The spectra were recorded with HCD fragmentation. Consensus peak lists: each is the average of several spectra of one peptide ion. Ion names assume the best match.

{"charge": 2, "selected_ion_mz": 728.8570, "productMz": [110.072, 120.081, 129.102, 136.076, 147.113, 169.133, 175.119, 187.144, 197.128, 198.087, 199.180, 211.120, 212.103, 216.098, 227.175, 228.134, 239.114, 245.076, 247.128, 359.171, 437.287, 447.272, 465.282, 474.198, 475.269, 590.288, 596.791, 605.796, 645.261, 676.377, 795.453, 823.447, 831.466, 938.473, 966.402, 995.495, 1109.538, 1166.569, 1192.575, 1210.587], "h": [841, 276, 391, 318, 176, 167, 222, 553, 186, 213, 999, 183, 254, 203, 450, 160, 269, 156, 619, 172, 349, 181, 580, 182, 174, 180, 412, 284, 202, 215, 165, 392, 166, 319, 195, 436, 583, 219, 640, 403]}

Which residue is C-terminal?
That is aspartate (D).

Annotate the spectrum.
m/z 247.128: y2 +LD
m/z 227.175: b2 +II
m/z 465.282: b4 +TH
m/z 676.377: b6 +PN
m/z 823.447: b7 +F
m/z 938.473: b8 +N[Deamidated]
m/z 995.495: b9 +G
m/z 1109.538: b10 +N
m/z 1210.587: b11 +T
m/z 605.796: b11²⁺
m/z 447.272: b4-H2O
m/z 1192.575: b11-H2O
m/z 596.791: b11-H2O²⁺
m/z 199.180: a2
m/z 437.287: a4
m/z 795.453: a7
m/z 198.087: int NT-H2O
m/z 211.120: int TH-CO
m/z 212.103: int PN
m/z 216.098: int NT
m/z 239.114: int TH
m/z 359.171: int PNF
m/z 474.198: int PNFN[Deamidated]
m/z 645.261: int PNFN[Deamidated]GN
m/z 110.072: H immonium
m/z 120.081: F immonium

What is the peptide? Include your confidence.
1) IITHPNFN[Deamidated]GNTLD (confidence 99%)

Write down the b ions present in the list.
b2, b4, b6, b7, b8, b9, b10 and b11.

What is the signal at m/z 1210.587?
That's b11 at m/z 1210.587, in other words the first 11 residues (IITHPNFNGNT), charge 1+.

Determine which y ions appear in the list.
y2.

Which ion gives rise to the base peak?
The ion observed at m/z 199.180 is a2. It represents the first 2 residues (II), charge 1+, minus CO.